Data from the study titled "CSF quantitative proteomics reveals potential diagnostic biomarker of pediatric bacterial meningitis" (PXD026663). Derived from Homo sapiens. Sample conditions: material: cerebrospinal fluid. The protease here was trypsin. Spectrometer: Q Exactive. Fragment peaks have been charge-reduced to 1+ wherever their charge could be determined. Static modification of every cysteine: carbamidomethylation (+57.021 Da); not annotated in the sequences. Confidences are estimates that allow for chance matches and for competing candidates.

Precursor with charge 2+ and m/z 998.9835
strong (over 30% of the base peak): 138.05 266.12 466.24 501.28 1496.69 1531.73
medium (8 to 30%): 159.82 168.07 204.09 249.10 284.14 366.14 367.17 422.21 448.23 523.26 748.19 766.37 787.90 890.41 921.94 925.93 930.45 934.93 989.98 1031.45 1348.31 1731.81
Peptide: HQTVPQNTGGKNPDPWAK with a sodium ion in place of a proton (+21.982 Da) (unlocalised), 40%
Precursor neutral mass: 1995.952 Da
Peaks accounted for: y(4) = 501.28, y(14) = 1531.73, b(14) = 1496.69, b(2) = 266.12, b(4) = 466.24, b(4)-H2O = 448.23, b(2)-NH3 = 249.10, y(17) 2+ = 930.45, precursor-H2O 2+ = 989.98, b(3) = 367.17, b(17) 2+ = 925.93, y(16) = 1731.81, y(17)-NH3 2+ = 921.94, int PW = 284.14, y(14) 2+ = 766.37, b(16) 2+ = 890.41